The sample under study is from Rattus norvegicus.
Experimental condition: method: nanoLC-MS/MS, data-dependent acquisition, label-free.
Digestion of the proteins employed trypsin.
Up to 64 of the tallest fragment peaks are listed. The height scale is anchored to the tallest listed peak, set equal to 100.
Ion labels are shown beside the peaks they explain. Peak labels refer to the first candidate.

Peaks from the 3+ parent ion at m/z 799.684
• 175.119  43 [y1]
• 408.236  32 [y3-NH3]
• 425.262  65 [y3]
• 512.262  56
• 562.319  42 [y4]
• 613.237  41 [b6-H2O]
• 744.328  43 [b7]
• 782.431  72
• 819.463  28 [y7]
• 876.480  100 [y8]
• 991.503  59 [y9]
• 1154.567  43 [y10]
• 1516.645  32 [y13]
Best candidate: EGSHGYIHSC[+57.0215]DYDGGSIHHIR
How sure: probable, 90%
Calculated monoisotopic mass: 2396.0352 Da | Backbone bonds with an ion: 9 of 20 | Source protein: Pro-epidermal growth factor (Egf, A0A1W2Q6M4) | Order not fixed by the main ion series: E1-I7, S9-D11, G15-I17, H19-I20